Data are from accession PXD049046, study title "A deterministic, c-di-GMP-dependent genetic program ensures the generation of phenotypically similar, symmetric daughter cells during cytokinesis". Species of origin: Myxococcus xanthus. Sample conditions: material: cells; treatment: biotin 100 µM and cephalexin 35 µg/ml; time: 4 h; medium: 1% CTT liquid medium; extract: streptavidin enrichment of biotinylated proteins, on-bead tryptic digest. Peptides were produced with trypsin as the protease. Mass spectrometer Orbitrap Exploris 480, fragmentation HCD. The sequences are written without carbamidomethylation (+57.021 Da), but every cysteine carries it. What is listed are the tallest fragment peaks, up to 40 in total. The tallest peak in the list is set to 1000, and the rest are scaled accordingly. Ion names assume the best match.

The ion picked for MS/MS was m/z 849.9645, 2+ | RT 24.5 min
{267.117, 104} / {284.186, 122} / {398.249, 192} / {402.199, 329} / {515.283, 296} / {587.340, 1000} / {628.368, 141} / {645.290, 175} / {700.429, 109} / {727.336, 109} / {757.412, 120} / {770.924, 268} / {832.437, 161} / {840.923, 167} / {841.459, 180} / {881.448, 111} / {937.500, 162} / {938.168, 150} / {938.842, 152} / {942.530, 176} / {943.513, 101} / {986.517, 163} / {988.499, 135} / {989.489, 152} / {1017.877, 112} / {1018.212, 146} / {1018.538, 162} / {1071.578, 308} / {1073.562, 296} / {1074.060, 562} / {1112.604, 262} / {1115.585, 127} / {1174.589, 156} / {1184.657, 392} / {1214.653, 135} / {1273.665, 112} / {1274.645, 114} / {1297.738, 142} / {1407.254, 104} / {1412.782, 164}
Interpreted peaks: 402.199 b4+, 515.283 b5+, 587.340 y5+, 628.368 b6+, 700.429 y6+, 757.412 b7+, 770.924 y13++, 841.459 precursor-NH3++, 942.530 y8+, 1071.578 y9+, 1112.604 b10+, 1184.657 y10+, 1297.738 y11+, 1412.782 y12+
Rank 1: SAKDIIENQIPETLK
Estimated confidence: secure, 99%
Elemental formula: C74H127N19O26; Theoretical neutral mass: 1697.9200 Da; Error: -3.2 ppm; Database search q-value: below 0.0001; Residues whose order the peaks leave open: S1-A2, N8-Q9, P11-K15